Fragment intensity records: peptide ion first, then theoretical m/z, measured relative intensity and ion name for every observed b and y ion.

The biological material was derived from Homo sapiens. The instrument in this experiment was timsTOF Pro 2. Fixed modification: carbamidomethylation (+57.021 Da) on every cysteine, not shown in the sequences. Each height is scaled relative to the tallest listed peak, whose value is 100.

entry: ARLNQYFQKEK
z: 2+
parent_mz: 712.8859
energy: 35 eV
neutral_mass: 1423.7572
m/z	相対強度 %	帰属
532.309	74	y4
679.377	100	y5
842.441	59	y6
1021.521	86	b8
1084.542	68	y8
1149.616	77	b9
1278.659	19	b10

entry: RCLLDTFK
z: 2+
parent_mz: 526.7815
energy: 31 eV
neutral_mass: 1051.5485
m/z	相対強度 %	帰属
294.181	25	y2
395.229	40	y3
430.223	14	b3
510.256	20	y4
543.307	18	b4
623.340	6	y5
658.334	100	b5
759.382	25	b6
896.455	9	y7
906.450	15	b7

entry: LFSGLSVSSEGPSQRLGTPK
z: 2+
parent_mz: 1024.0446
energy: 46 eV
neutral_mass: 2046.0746
m/z	相対強度 %	帰属
405.213	16	b4
518.297	55	b5
605.329	100	b6
704.398	17	b7
799.478	52	y7
983.563	16	y9
1007.504	88	b10
1040.585	42	y10
1064.526	74	b11
1343.691	44	y13
1645.854	18	b16

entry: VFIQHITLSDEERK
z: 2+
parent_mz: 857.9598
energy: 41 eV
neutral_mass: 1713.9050
m/z	相対強度 %	帰属
247.144	45	b2
488.287	49	b4
561.299	36	y4
676.326	100	y5
738.430	54	b6
763.358	99	y6
839.477	25	b7
876.442	52	y7
952.561	29	b8
977.490	33	y8
1090.574	6	y9
1227.633	38	y10
1283.663	47	b11
1355.691	38	y11

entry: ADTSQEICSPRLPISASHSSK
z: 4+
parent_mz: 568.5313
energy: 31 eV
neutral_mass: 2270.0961
m/z	相対強度 %	帰属
321.177	49	y3
352.172	45	y7(2+)
458.236	43	y4
545.268	71	y5
616.305	63	y6
632.252	52	b6
640.359	60	y12(2+)
679.822	4	b12(2+)
683.875	59	y13(2+)
703.337	46	y7
728.348	37	b13(2+)
763.891	35	y14(2+)
816.421	33	y8
820.433	66	y15(2+)
884.954	100	y16(2+)
913.474	34	y9
948.983	43	y17(2+)
992.499	70	y18(2+)
1182.659	24	y11

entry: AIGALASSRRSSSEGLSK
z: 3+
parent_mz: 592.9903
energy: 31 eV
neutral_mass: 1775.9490
m/z	相対強度 %	帰属
313.187	36	b4
687.360	31	b14(2+)
707.357	35	y7
715.871	45	b15(2+)
732.892	62	y14(2+)
772.413	43	b16(2+)
794.389	9	y8
796.921	100	y16(2+)
815.929	36	b17(2+)
950.490	25	y9

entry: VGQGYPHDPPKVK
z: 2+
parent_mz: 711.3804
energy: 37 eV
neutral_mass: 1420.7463
m/z	相対強度 %	帰属
342.177	23	b4
374.276	54	y3
471.329	46	y4
505.241	27	b5
568.382	100	y5
683.409	52	y6
854.379	77	b8
917.520	79	y8
1080.584	24	y9
1137.605	54	y10
1176.580	48	b11
1275.648	28	b12

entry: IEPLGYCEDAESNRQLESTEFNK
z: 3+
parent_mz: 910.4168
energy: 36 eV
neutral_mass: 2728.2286
m/z	相対強度 %	帰属
243.134	100	b2
453.271	64	b4
510.292	38	b5
673.356	39	b6
826.897	53	y14(2+)
881.889	84	b15(2+)
948.932	79	y16(2+)
962.429	26	b8
967.473	29	y8
1028.948	43	y17(2+)
1095.532	24	y9
1110.479	38	y18(2+)
1138.990	61	y19(2+)
1244.058	82	y21(2+)
1308.580	57	y22(2+)